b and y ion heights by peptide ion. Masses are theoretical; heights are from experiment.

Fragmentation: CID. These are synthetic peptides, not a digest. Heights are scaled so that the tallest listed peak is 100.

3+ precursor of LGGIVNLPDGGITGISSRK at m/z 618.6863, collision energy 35
757.420;100 y15²⁺
707.886;62 y14²⁺
594.323;46 y12²⁺
650.865;16 y13²⁺
870.984;14 y18²⁺
842.473;6 y17²⁺
341.218;5 b4
440.287;5 b5
228.134;4 b3
667.414;3 b7
488.283;2 y10²⁺
748.431;2 y7
554.330;2 b6
975.558;1 y10
477.278;1 y4
590.362;1 y5
647.383;1 y6
545.796;1 y11²⁺
390.246;1 y3
854.473;1 b18²⁺
879.493;1 b9
374.719;1 y7²⁺
993.536;1 b11
239.143;1 y4²⁺
1187.638;1 y12
324.195;1 y6²⁺
861.515;1 y8
1106.620;1 b12
459.772;1 y9²⁺
1207.668;1 b13
1090.585;1 y11
431.261;1 y8²⁺
1264.690;1 b14
1377.774;1 b15
918.537;1 y9
303.214;1 y2

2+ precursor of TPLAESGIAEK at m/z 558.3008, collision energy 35
507.777;100 y10²⁺
804.410;87 y8
733.373;78 y7
917.494;53 y9
604.330;39 y6
312.192;22 b3
383.229;21 b4
459.251;21 y9²⁺
517.298;16 y5
347.193;14 y3
512.271;14 b5
769.409;10 b8
199.108;10 b2
969.489;10 b10
599.304;8 b6
460.277;5 y4
276.155;4 y2
840.446;4 b9
1014.547;2 y10
656.325;1 b7
259.153;1 y5²⁺
402.709;1 y8²⁺
367.190;1 y7²⁺

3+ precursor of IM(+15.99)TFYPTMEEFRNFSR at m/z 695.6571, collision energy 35
912.922;100 y14²⁺
788.864;26 y12²⁺
707.333;25 y11²⁺
862.398;21 y13²⁺
261.127;6 b2
672.306;4 b5
986.440;3 y15²⁺
413.720;3 y6²⁺
679.363;3 y5
608.282;3 y9²⁺
362.174;2 b3
523.262;2 y4
509.243;2 b4
262.135;2 y4²⁺
262.151;2 y2
478.241;2 y7²⁺
1130.490;1 b9
826.432;1 y6
542.762;1 y8²⁺
870.407;1 b7
409.219;1 y3
838.876;1 b13²⁺
955.474;1 y7
955.926;1 b15²⁺
1215.557;1 y9
340.185;1 y5²⁺
769.359;1 b6
1084.517;1 y8
1259.532;1 b10

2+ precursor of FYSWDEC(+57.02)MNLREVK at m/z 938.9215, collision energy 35
783.856;100 y12²⁺
1178.566;84 y9
1049.523;52 y8
1293.593;46 y10
740.340;30 y11²⁺
1631.662;29 b12
758.452;26 y6
865.387;23 y13²⁺
865.869;23 b13²⁺
889.492;23 y7
1730.730;21 b13
1566.704;19 y12
531.325;18 y4
644.409;15 y5
816.334;14 b12²⁺
699.277;13 b5
1502.619;13 b11
1479.672;11 y11
589.786;11 y9²⁺
647.300;10 y10²⁺
398.171;8 b3
311.139;8 b2
1119.391;5 b8
1346.518;5 b10
828.320;4 b6
751.813;3 b11²⁺
375.224;3 y3
584.250;3 b4
1233.434;2 b9
525.265;2 y8²⁺
988.351;2 b7
445.250;1 y7²⁺

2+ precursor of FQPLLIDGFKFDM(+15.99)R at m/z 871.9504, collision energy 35
734.387;100 y12²⁺
916.435;29 y7
1421.746;20 b12
1031.462;20 y8
1031.556;20 b9
1144.546;15 y9
1467.766;14 y12
322.154;13 y2
712.345;9 y5
712.439;9 b6
827.466;9 b7
584.250;7 y4
599.355;6 b5
1257.630;6 y10
437.181;3 y3
276.134;3 b2
486.271;3 b4
859.413;2 y6
1306.719;2 b11
884.488;2 b8
629.318;2 y10²⁺
373.187;1 b3
798.416;1 y13²⁺
1159.651;1 b10
1370.714;1 y11
685.860;1 y11²⁺
572.776;1 y9²⁺
516.234;1 y8²⁺
458.721;1 y7²⁺
1568.782;1 b13
711.377;1 b12²⁺
653.863;1 b11²⁺
580.329;1 b10²⁺